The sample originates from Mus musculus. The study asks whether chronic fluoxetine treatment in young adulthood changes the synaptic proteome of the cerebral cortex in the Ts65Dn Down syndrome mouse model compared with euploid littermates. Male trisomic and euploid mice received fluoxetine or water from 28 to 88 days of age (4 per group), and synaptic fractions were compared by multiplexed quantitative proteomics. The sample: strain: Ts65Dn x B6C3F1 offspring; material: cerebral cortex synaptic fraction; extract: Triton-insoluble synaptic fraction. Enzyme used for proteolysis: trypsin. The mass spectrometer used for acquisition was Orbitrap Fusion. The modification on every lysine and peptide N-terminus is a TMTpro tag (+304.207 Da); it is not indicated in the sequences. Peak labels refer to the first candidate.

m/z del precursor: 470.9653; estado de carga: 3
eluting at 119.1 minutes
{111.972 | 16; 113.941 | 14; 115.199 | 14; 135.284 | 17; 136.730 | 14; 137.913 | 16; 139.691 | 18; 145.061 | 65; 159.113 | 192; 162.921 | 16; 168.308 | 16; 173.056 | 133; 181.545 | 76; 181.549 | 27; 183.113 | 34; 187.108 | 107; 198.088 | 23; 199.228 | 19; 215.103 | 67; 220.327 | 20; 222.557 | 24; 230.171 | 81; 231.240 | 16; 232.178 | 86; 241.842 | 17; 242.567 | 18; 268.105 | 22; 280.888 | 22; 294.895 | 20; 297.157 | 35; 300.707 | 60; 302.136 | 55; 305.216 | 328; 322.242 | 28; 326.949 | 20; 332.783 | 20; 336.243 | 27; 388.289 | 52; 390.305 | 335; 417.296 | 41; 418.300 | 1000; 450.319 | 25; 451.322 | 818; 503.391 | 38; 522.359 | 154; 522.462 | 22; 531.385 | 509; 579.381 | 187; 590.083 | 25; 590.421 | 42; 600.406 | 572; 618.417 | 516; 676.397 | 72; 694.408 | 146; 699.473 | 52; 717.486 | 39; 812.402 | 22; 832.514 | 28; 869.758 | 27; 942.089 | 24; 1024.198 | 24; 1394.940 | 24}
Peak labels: 418.30 -> b1 | 451.32 -> y1 | 600.41 -> b3-H2O | 618.42 -> b3 | 531.39 -> b2 | 390.31 -> a1 | 305.22 -> intact tag | 159.11 -> SV-CO internal | 579.38 -> y3 | 522.36 -> y2 | 694.41 -> y4 | 173.06 -> DG internal | 187.11 -> SV internal | 676.40 -> y4-H2O | 215.10 -> VD internal | 145.06 -> DG-CO internal | 302.14 -> SVD internal | 699.47 -> b4-H2O | 590.42 -> a3 | 717.49 -> b4 | 503.39 -> a2 | 832.51 -> b5
Plausible peptides:
  IISVDGAK: confident, 99%
Mods: only the fixed ones
Calculated monoisotopic mass: 1409.8739 Da
Precursor error: +0.1 ppm
Bonds covered: 7 of 7
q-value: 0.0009
Taxon: Mus musculus
Neutral mass: 1409.874 Da
Order not shown by the fragments: none